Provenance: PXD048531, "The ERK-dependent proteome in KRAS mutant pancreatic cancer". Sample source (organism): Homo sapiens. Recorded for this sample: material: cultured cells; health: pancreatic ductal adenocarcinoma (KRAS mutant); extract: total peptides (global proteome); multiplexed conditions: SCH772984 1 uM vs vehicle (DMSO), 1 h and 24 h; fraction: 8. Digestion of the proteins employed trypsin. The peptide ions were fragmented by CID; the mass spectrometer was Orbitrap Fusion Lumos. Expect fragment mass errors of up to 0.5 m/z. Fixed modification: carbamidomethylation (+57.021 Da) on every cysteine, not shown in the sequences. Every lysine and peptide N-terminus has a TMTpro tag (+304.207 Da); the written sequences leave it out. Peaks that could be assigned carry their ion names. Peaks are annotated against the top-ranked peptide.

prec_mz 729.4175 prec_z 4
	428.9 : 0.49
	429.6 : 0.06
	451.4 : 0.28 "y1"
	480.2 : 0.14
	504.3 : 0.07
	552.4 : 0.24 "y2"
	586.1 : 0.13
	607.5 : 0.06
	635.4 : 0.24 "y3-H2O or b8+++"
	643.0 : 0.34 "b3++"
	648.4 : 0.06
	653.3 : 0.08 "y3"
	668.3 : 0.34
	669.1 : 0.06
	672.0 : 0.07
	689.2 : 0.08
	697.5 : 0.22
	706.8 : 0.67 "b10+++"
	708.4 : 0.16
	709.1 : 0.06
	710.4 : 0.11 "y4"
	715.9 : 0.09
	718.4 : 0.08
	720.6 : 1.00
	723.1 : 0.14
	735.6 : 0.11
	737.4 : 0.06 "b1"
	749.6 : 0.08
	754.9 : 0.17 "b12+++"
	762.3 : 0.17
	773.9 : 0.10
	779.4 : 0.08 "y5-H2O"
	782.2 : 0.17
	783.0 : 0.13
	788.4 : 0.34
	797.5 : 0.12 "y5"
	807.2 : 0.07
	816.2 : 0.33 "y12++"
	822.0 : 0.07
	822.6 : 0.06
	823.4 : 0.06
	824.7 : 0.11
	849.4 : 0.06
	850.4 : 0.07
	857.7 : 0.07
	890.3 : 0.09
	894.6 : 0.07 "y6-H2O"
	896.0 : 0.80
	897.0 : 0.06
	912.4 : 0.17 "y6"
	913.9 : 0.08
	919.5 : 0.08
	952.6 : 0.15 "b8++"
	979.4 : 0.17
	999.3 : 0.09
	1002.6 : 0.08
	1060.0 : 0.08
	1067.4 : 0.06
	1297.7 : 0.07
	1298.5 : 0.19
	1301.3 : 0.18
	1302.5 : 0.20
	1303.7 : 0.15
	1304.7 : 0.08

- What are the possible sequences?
  KKDPETYEVDSGTTK - very strong

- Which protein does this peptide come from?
  DNA-directed RNA polymerase I subunit RPA43 (POLR1F, Q3B726), residues 232 to 246.

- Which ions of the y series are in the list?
  y1, y2, y3, y4, y5, y6 and y12.

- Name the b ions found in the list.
  b1, b3, b8, b10 and b12.